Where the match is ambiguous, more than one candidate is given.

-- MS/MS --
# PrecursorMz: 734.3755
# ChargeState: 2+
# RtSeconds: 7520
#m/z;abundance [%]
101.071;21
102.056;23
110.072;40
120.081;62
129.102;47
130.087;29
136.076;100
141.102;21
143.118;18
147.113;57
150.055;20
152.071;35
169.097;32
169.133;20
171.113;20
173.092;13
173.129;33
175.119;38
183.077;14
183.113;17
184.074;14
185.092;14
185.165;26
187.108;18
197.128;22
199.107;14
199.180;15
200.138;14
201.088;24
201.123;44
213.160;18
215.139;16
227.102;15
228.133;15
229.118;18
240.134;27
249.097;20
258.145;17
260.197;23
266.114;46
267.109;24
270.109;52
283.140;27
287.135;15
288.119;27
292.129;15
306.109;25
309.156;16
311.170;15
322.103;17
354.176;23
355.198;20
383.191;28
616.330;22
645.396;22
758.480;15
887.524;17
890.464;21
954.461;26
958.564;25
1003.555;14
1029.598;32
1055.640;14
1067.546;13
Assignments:
- a1, 102.056
- imm F, 120.081
- y1-H2O, 129.102
- y1-NH3, 130.087
- y1, 147.113
- a2, 173.092
- b2-H2O, 183.077
- b2, 201.088
- y2-H2O, 258.145
- b3-H2O, 270.109
- b3, 288.119
- b4-H2O, 383.191
- y8-CH4SO, 890.464
- y8, 954.461
- y9, 1067.546
Proposed sequence: EASIIGFN[+0.9840]M[+15.9949]VLEK
Est. probability: 75%

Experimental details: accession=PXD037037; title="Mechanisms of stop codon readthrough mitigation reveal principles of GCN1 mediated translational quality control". The study's record names Caenorhabditis elegans and Homo sapiens. Proteins were subjected to digestion with trypsin. Mass spectrometer Q Exactive HF, fragmentation HCD.